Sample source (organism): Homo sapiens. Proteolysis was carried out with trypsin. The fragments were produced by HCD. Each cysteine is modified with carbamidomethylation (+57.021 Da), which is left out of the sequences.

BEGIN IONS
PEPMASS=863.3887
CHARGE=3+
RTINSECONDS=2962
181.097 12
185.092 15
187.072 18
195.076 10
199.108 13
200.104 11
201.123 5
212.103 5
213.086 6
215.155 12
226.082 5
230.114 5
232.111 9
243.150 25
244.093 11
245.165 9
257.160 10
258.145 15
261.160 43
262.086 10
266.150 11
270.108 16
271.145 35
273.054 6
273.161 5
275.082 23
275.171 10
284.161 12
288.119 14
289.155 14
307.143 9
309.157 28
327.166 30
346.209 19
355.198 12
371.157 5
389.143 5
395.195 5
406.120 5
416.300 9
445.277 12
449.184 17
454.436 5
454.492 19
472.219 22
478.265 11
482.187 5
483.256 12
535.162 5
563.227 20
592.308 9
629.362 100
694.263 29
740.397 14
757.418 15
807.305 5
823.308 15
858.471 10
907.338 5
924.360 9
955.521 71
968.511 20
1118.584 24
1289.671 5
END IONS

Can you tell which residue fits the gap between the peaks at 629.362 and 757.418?
Observed difference: 128.056. Matching residue: glutamine (Q). Residue mass: 128.059.

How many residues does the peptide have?
It contains 22 residues.

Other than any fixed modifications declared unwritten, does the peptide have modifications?
Affirmative: acetylation on the N-terminus.

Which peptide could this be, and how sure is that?
[Acetyl]-VFCNMETGETCVYPTQPSVAQK
Conf.: 99%

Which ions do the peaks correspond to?
* 629.362 = y6
* 955.521 = y9
* 261.160 = a2
* 271.145 = b2-H2O
* 327.166 = int. PTQ
* 694.263 = b5
* 309.157 = int. PTQ-H2O
* 1118.584 = y10
* 275.082 = int. CN
* 563.227 = b4
* 346.209 = y3
* 187.072 = int. GE
* 449.184 = b3
* 270.108 = int. ETG-H2O
* 185.092 = int. PS
* 757.418 = y7
* 258.145 = y2-NH3
* 823.308 = b6
* 288.119 = int. ETG
* 289.155 = b2
* 740.397 = y7-NH3
* 199.108 = int. PT
* 284.161 = int. PSV
* 355.198 = int. PSVA
* 445.277 = y4
* 483.256 = int. PSVAQ
* 181.097 = int. PT-H2O
* 478.265 = y9(2+)
* 200.104 = int. AQ
* 266.150 = int. PSV-H2O
* 275.171 = y2
* 262.086 = int. TC
* 257.160 = y2-H2O
* 858.471 = y8
* 924.360 = b7
* 212.103 = int. TQ-H2O
* 406.120 = int. CNM
* 535.162 = int. CNME
* 230.114 = int. TQ
* 907.338 = b7-NH3

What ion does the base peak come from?
Identity of m/z 629.362: y6 - the last 6 residues (PSVAQK), charge 1+.